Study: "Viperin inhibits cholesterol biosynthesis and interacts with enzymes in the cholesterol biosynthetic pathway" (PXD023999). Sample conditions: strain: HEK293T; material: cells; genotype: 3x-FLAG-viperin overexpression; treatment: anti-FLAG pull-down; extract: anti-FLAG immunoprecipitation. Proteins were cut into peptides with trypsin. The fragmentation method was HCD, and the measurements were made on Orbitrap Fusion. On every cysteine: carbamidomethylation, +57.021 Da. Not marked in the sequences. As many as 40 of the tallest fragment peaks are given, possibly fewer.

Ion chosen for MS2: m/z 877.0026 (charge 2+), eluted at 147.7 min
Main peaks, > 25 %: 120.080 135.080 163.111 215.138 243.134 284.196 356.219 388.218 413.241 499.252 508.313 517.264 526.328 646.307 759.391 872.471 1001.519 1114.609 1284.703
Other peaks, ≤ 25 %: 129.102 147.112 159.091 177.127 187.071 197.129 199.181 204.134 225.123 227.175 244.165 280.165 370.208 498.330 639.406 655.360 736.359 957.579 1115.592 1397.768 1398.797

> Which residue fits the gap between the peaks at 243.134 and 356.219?
The gap amounts to 113.085; the matching residue is leucine or isoleucine (L/I) at residue mass 113.084.

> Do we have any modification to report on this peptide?
No, there is none to report.

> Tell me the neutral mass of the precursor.
Multiplying (m/z − 1.00728) by 2 gives a neutral mass of 1751.991 Da.

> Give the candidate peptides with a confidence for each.
#1 ELLLGLLELIEEPSGK (high, 99%)

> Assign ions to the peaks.
y4 = 388.218 | b2 = 243.134 | y12 = 1284.703 | b3 = 356.219 | a2 = 215.138 | y10 = 1114.609 | y9 = 1001.519 | b5 = 526.328 | y8 = 872.471 | y7 = 759.391 | y5-H2O = 499.252 | internal GLLE = 413.241 | y5 = 517.264 | internal LLG = 284.196 | b5-H2O = 508.313 | y6 = 646.307 | y13 = 1397.768 | b6 = 639.406 | internal LL-CO = 199.181 | y1-H2O = 129.102 | b2-H2O = 225.123 | a5 = 498.330 | y2 = 204.134 | y1 = 147.112 | internal LL = 227.175 | y4-H2O = 370.208

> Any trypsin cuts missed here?
Count: 0.

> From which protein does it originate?
Glomulin (GLMN, Q92990), residues 101 to 116.

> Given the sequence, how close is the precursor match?
Against the calculated m/z of 877.0033, the error is -0.8 ppm.